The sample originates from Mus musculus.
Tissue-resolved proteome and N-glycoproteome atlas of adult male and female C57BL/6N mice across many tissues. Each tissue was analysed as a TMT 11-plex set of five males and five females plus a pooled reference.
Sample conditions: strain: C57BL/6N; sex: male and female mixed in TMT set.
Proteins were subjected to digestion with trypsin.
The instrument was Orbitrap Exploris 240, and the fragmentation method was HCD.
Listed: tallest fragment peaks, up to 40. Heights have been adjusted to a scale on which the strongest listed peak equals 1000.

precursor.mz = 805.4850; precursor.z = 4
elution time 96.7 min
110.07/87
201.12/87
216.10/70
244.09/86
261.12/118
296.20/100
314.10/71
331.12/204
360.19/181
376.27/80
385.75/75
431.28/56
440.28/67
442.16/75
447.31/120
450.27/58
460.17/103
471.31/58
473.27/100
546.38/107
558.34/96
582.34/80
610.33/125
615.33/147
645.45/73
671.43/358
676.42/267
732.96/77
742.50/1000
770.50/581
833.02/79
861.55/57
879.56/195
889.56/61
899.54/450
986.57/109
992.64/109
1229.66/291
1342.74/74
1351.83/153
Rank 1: [TMT6plex]-LQSLVESQDLVISLLPYVLHPVVAK[TMT6plex] - very high
PTMs: a TMT 6/10/11-plex tag on the N-terminus and a TMT 6/10/11-plex tag on K25; Elemental formula: C145[13C]8H254N32[15N]2O40; Precursor mass error: +0.4 ppm; Backbone bonds with an ion: 19 of 24; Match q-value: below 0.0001; Protein match: Alpha-aminoadipic semialdehyde synthase, mitochondrial (Aass, Q99K67); Taxon: Mus musculus
Fragment annotation: H immonium 110.07; internal SL 201.12; internal QS 216.10; internal QD 244.09; internal PY 261.12; internal PVV 296.20; internal SQD 331.12; internal PYV 360.19; y1 376.27; y6^2+ 440.28; y2 447.31; internal ESQD 460.17; b2 471.31; internal LPYV 473.27; y3 546.38; b3 558.34; internal PYVLH 610.33; y4 645.45; b4 671.43; y10^2+ 676.42; y11^2+ 732.96; y5 742.50; b5 770.50; y13^2+ 833.02; y6 879.56; y14^2+ 889.56; b6 899.54; b7 986.57; y7 992.64; b9 1229.66; b10 1342.74; y10 1351.83